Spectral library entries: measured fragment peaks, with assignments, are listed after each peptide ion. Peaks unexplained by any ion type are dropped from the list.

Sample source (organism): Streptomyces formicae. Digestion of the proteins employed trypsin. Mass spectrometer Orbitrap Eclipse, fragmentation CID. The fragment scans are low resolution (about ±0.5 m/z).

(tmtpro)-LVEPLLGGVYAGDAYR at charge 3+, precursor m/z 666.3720
[338.2, 11%] "y_2"
[409.2, 5%] "y_3"
[428.8, 14%] "b_5²⁺"
[524.3, 19%] "y_4"
[542.4, 55%] "b_8²⁺"
[571.3, 8%] "y_11²⁺"
[581.3, 82%] "y_5"
[582.4, 18%] "y_5 13C"
[591.9, 100%] "b_9²⁺"
[646.4, 16%] "b_3"
[652.3, 32%] "y_6"
[653.4, 8%] "y_6 13C"
[673.4, 30%] "b_10²⁺"
[709.0, 81%] "b_11²⁺"
[737.4, 17%] "b_12²⁺"
[790.4, 2%] "y_15²⁺"
[797.4, 2%] "y_7-H2O"
[815.4, 69%] "y_7"
[816.4, 19%] "y_7 13C"
[830.5, 16%] "b_14²⁺"
[856.5, 22%] "b_5"
[857.4, 6%] "b_5 13C"
[912.0, 13%] "b_15²⁺"
[914.4, 6%] "y_8"
[915.4, 3%] "y_8 13C"
[969.7, 11%] "b_6"
[970.6, 3%] "b_6 13C"
[971.5, 15%] "y_9"
[972.5, 5%] "y_9 13C"
[1026.7, 4%] "b_7"
[1028.4, 24%] "y_10"
[1083.7, 6%] "b_8"
[1084.7, 3%] "b_8 13C"
[1182.8, 4%] "b_9"
How sure: 0.99

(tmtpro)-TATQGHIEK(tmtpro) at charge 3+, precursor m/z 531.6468
[415.8, 13%] "y_4²⁺"
[441.8, 5%] "b_6-H2O²⁺"
[444.3, 9%] "y_5²⁺"
[450.8, 100%] "b_6²⁺"
[451.3, 59%] "y_1"
[452.3, 3%] "y_1 13C"
[498.3, 5%] "b_7-H2O²⁺"
[507.3, 55%] "b_7²⁺"
[525.7, 29%] "prec-H2O³⁺"
[562.4, 9%] "y_2-H2O"
[571.8, 23%] "b_8²⁺"
[578.3, 4%] "b_3"
[580.4, 85%] "y_2"
[581.4, 17%] "y_2 13C"
[693.5, 44%] "y_3"
[694.4, 12%] "y_3 13C"
[706.5, 10%] "b_4"
[707.5, 3%] "b_4 13C"
[763.5, 23%] "b_5"
[764.4, 6%] "b_5 13C"
[830.5, 1%] "y_4"
[887.5, 2%] "y_5"
[900.4, 3%] "b_6"
How sure: 0.99

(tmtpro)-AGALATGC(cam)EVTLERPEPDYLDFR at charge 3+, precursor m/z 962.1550
[322.2, 18%] "y_2"
[376.2, 2%] "b_1"
[504.3, 2%] "b_3"
[617.4, 3%] "b_4"
[618.4, 1%] "b_4 13C"
[688.5, 2%] "b_5"
[713.4, 15%] "y_5"
[714.4, 6%] "y_5 13C"
[867.4, 2%] "b_14²⁺"
[925.5, 8%] "y_7"
[926.5, 3%] "y_7 13C"
[980.5, 3%] "b_16²⁺"
[1087.0, 25%] "b_18²⁺"
[1135.6, 3%] "b_9"
[1136.6, 1%] "b_9 13C"
[1151.5, 4%] "y_9"
[1152.4, 2%] "y_9 13C"
[1282.6, 100%] "b_21²⁺"
[1577.7, 2%] "b_13"
[1578.7, 2%] "b_13 13C"
How sure: 0.99

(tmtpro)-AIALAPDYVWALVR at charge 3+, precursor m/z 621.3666
[274.2, 12%] "y_2"
[337.2, 13%] "b_4²⁺"
[372.7, 22%] "b_5²⁺ or y_6²⁺"
[376.2, 8%] "b_1"
[387.2, 9%] "y_3"
[458.3, 10%] "y_4"
[459.3, 4%] "y_4 13C"
[489.3, 34%] "b_2"
[490.2, 3%] "b_2 13C"
[559.8, 100%] "y_9²⁺"
[560.4, 92%] "b_8²⁺ or b_3"
[595.3, 13%] "y_10²⁺"
[609.8, 20%] "b_9²⁺"
[644.3, 19%] "y_5"
[673.5, 21%] "b_4"
[702.9, 6%] "b_10²⁺"
[738.8, 16%] "b_11²⁺"
[743.5, 11%] "y_6"
[744.5, 69%] "b_5"
[745.5, 14%] "b_5 13C"
[794.9, 26%] "b_12²⁺"
[844.5, 16%] "b_13²⁺"
[956.5, 3%] "b_7"
[1118.6, 29%] "y_9"
[1189.6, 4%] "y_10"
[1218.7, 2%] "b_9"
How sure: 0.99

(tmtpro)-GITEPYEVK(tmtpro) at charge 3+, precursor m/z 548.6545
[275.8, 3%] "y_2²⁺"
[340.2, 7%] "y_3²⁺"
[362.2, 3%] "b_1"
[401.7, 11%] "b_5²⁺"
[451.4, 100%] "y_1"
[452.3, 10%] "y_1 13C"
[470.4, 48%] "y_5²⁺"
[475.3, 5%] "b_2"
[483.4, 19%] "b_6²⁺"
[534.8, 4%] "y_6²⁺"
[576.4, 3%] "b_3"
[597.3, 64%] "b_8²⁺"
[679.4, 11%] "y_3"
[680.3, 2%] "y_3 13C"
[705.4, 69%] "b_4"
[706.4, 13%] "b_4 13C"
[939.5, 2%] "y_5"
[965.5, 9%] "b_6"
[966.5, 2%] "b_6 13C"
[1094.6, 6%] "b_7"
How sure: 0.99

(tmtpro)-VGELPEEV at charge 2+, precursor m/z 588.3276
[229.1, 2%] "y_2-H2O"
[247.1, 2%] "y_2"
[404.3, 4%] "b_1"
[455.2, 3%] "y_4-H2O"
[473.2, 60%] "y_4"
[474.2, 6%] "y_4 13C"
[562.4, 2%] "a_3"
[579.3, 9%] "prec-H2O²⁺"
[703.5, 100%] "b_4"
[929.5, 12%] "b_6"
[930.5, 1%] "b_6 13C"
[1058.6, 5%] "b_7"
How sure: 0.99